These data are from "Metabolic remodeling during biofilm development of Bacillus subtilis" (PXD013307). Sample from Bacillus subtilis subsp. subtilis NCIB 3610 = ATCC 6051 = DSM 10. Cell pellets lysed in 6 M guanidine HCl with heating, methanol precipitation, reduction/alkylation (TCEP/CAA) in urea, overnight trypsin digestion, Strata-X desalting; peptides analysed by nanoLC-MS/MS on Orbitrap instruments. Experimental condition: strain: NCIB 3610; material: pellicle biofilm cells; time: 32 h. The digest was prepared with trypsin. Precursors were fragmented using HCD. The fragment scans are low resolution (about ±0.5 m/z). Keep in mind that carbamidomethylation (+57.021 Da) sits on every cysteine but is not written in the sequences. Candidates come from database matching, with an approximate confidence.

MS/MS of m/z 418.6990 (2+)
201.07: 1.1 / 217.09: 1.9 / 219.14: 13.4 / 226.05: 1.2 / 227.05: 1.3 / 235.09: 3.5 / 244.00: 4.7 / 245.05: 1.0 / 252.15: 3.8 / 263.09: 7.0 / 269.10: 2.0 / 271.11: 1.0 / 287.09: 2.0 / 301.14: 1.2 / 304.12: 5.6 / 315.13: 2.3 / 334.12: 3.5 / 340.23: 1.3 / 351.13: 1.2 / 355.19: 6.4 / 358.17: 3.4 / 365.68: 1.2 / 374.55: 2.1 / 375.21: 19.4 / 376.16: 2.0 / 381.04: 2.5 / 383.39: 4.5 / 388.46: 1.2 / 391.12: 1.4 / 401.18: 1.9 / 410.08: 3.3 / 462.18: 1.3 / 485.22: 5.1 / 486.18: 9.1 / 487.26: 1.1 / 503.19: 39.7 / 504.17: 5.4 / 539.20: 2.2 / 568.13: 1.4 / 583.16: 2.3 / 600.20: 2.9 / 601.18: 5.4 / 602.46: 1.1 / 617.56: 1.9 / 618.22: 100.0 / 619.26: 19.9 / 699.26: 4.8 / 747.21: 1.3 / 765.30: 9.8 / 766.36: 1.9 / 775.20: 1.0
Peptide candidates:
#1 AFDQAER (firm)
Chemical formula: C35H53N11O13
Calculated mass: 835.3824 Da
Precursor mass error: +1.2 ppm
Bonds covered: 5 of 6
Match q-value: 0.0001
From protein: Cell division protein FtsA (ftsA, P28264)
Residues: 60-66
Taxon: Bacillus subtilis
Neutral mass: 835.383 Da
Order taken from the database: E6-R7
Identified fragments: 618.22 [y5], 503.19 [y4], 619.26 [y5 13C], 375.21 [y3], 219.14 [b2], 765.30 [y6], 486.18 [y4-NH3], 304.12 [y2], 504.17 [y4 13C], 601.18 [y5-NH3], 485.22 [y4-H2O], 252.15 [y4++], 334.12 [b3], 358.17 [y3-NH3], 600.20 [y5-H2O], 287.09 [y2-NH3], 376.16 [y3 13C], 766.36 [y6 13C], 487.26 [y4-NH3 13C]